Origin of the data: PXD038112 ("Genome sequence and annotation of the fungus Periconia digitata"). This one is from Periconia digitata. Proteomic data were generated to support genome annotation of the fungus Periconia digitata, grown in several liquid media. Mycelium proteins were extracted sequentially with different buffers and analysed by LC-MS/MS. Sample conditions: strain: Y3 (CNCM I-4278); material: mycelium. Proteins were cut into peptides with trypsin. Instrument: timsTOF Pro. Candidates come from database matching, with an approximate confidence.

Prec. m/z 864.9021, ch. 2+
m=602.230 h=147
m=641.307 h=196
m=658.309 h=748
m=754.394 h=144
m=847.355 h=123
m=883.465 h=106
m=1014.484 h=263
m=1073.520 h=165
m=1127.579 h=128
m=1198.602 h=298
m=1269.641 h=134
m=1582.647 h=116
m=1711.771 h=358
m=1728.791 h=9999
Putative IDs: {"C(cam)GNQAAIMEIDEHLK": "very likely"}
Mods: carbamidomethylation on C1
Molecular formula: C71H117N21O25S2
Mass error: -4.3 ppm
Matched intensity: 84%
Bonds covered: 4 of 14
Protein's organism: Periconia digitata
Precursor neutral mass: 1727.790 Da
Order not shown by the fragments: C1-Q4, M8-K15
What each peak is:
1728.791: precursor
1198.602: y10
1014.484: y8
602.230: b6
1269.641: y11